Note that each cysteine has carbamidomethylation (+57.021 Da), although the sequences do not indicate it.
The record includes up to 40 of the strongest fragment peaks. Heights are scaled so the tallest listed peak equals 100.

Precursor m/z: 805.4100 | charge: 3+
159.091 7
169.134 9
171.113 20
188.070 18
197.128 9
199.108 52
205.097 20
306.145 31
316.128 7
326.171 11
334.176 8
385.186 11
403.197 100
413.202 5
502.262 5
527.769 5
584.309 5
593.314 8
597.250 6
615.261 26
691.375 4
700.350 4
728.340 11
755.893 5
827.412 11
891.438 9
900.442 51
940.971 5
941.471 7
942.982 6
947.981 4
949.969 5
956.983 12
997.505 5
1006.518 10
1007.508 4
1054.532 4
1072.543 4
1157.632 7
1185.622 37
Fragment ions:
- 159.091: imm(W)
- 169.134: int PV-CO
- 171.113: int PT-CO
- 197.128: int PV
- 199.108: int PT
- 205.097: y1+
- 306.145: y2+
- 326.171: int PVE
- 385.186: y3-H2O+
- 403.197: y3+
- 413.202: int PVES
- 502.262: y4+
- 527.769: b10-H2O++
- 584.309: b11-H2O++
- 593.314: b11++
- 615.261: int PVESSD
- 691.375: b13++
- 755.893: b14++
- 891.438: b17-H2O++
- 900.442: b17++
- 947.981: b18-H2O++
- 956.983: b18++
- 997.505: b19-H2O++
- 1006.518: b19++
- 1054.532: b10-H2O+
- 1072.543: b10+
- 1157.632: a11+
- 1185.622: b11+
Peptide candidates:
1. RTKVENGEGTIPVESSDIVPTW: high, 90%
Precursor mass error: -1.8 ppm
Share of listed intensity explained: 84%
Protein's organism: Homo sapiens
Neutral mass: 2413.208 Da

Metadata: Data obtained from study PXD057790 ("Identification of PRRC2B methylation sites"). Organism of origin: Homo sapiens. Recorded for this sample: strain: HEK 293T; extract: chymotrypsin digest. Digestion was done with chymotrypsin. The measurements used Q Exactive as the mass spectrometer and HCD for fragmentation.